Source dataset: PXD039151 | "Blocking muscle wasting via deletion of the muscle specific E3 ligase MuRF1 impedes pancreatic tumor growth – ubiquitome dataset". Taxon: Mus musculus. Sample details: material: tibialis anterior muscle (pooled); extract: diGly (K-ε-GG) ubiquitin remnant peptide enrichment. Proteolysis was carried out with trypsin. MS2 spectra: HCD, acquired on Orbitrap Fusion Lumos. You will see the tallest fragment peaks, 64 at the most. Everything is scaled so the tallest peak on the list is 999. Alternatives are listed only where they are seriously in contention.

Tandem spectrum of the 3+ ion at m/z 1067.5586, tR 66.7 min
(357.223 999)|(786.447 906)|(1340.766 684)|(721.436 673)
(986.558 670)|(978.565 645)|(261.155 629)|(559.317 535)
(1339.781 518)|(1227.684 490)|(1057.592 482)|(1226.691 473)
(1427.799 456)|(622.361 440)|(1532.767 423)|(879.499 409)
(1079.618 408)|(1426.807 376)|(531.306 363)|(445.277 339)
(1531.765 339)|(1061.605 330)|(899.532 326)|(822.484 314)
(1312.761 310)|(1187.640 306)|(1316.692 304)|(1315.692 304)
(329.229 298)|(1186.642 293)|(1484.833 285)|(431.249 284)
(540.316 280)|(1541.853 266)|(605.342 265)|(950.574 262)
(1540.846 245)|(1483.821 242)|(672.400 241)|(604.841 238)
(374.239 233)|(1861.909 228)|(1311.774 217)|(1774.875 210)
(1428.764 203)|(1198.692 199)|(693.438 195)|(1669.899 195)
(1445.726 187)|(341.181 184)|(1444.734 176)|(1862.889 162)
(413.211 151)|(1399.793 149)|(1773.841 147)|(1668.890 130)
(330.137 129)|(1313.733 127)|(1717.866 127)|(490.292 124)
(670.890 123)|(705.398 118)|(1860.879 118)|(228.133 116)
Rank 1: RTVPPAVTGVTFLSGGQSEEEASINLNAINK with an M+1 precursor
Reliability: 90%
PTMs: none
Monoisotopic mass: 3198.6521 Da
Cleavages seen: 25 of 30
Protein: Fructose-bisphosphate aldolase A (Aldoa, P05064)
Location: 259-289
Peak labels: internal-IN 228.133, y2 261.155, a3 329.229, b3 357.223, y3 374.239, internal-NLNA 413.211, b9-H2O++ 431.249, y4 445.277, b11-H2O++ 531.306, b11++ 540.316, y5 559.317, b12-H2O++ 604.841, b6-NH3 605.342, b6 622.361, y6 672.400, a7 693.438, b14-NH3++ 705.398, b7 721.436, y7 786.447, b8 822.484, b9 879.499, y8 899.532, a10 950.574, b10 978.565, y9 986.558, y10 1057.592, b11-H2O 1061.605, b11 1079.618, y11 1186.642, y11 iso1 1187.640, a12 1198.692, b12 1226.691, b12 iso1 1227.684, a13 1311.774, y12 1315.692, y12 iso1 1316.692, b13 1339.781, b14 1426.807, b14 iso1 1427.799, y13 1444.734, y13 iso1 1445.726, b15 1483.821, b15 iso1 1484.833, y14 1531.765, y14 iso1 1532.767, b16 1540.846, b16 iso1 1541.853, b17 1668.890, b17 iso1 1669.899, y17 1773.841, y18 1860.879